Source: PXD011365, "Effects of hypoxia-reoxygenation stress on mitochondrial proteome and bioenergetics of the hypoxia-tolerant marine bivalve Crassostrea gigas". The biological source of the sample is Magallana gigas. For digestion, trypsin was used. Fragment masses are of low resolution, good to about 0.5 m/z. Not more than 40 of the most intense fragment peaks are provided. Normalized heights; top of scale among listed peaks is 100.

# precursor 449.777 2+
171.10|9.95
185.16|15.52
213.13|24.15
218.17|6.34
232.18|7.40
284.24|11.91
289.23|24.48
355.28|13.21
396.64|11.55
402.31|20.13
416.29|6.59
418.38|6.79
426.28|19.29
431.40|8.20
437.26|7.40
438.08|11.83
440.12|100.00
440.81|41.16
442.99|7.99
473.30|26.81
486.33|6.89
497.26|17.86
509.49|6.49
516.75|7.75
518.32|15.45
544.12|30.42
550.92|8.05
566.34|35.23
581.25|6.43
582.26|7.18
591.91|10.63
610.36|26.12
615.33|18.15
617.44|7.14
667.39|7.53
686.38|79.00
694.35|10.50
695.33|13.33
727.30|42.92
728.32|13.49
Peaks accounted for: 232.18 y2 +GR | 289.23 y3 +G | 402.31 y4 +I | 473.30 y5 +A | 615.33 y7 +AA | 686.38 y8 +A | 213.13 b2 +VL | 284.24 b3 +A | 355.28 b4 +A | 426.28 b5 +A | 497.26 b6 +A | 610.36 b7 +I | 667.39 b8 +G | 185.16 a2 | 440.81 precursor-H2O++
Match: VLAAAAIGGR
Match probability: 99%
Could also be: none in contention
Mods: none | Explained intensity: 47% | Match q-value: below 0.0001 | Precursor neutral mass: 897.539 Da